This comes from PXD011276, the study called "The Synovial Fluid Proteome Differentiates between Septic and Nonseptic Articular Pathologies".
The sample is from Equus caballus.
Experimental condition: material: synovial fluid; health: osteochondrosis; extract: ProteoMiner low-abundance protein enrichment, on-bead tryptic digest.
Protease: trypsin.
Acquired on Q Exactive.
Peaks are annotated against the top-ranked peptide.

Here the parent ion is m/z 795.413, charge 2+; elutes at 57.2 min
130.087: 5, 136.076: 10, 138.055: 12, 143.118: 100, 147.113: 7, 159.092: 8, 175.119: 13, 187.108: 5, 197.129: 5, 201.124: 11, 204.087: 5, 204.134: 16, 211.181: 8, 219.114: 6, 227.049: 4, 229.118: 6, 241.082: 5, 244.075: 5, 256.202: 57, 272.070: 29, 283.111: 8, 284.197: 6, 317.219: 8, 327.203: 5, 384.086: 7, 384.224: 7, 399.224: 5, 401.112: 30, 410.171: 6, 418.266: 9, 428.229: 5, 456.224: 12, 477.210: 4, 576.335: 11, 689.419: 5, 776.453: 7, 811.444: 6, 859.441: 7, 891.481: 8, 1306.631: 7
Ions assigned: 147.11 = y1 +K | 204.13 = y2 +G | 317.22 = y3 +L | 418.27 = y4 +T | 576.34 = y6 +GT | 689.42 = y7 +L | 776.45 = y8 +S | 891.48 = y9 +D | 1306.63 = y12 +DNW | 284.20 = b2 +(cam)-LL | 399.22 = b3 +D | 130.09 = y1-NH3 | 187.11 = y2-NH3 | 143.12 = a1 | 256.20 = a2 | 201.12 = SL internal | 229.12 = LD internal | 159.09 = imm W
Match: (cam)-LLDNWDSLGTTLGK
Match confidence: 75%